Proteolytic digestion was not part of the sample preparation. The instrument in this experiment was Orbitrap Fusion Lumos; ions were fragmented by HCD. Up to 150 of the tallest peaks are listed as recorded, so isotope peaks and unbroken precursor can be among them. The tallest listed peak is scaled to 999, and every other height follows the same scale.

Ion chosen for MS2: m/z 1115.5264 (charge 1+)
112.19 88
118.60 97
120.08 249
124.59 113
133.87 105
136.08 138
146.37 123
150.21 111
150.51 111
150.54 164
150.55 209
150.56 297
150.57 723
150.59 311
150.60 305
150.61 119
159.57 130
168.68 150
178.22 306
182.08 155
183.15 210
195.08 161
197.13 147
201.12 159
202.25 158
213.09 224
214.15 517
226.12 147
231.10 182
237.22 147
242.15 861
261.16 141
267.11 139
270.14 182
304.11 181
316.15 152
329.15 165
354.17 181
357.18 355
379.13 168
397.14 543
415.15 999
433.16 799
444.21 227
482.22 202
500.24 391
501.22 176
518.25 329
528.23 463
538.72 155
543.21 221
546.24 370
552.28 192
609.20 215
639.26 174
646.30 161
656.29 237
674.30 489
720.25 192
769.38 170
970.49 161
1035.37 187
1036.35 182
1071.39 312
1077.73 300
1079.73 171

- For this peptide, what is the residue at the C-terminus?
  Tyrosine [Y].

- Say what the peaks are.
  - 182.08: y1 +Y
- 329.15: y2 +F
- 231.10: b2 +ET
- 433.16: b4 +SD
- 546.24: b5 +I
- 674.30: b6 +Q
- 552.28: y4-H2O
- 415.15: b4-H2O
- 528.23: b5-H2O
- 656.29: b6-H2O
- 769.38: b7-H2O
- 518.25: a5
- 646.30: a6
- 304.11: int(TSD)
- 316.15: int(SDI)
- 357.18: int(DIQ)
- 444.21: int(SDIQ)
- 120.08: imm(F)
- 136.08: imm(Y)

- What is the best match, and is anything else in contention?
  ETSDIQIFY, 99%

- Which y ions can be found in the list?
  y1 and y2.

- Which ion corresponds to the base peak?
  m/z 415.15 is b4-H2O: the first 4 residues (ETSD), charge 1+ after loss of water.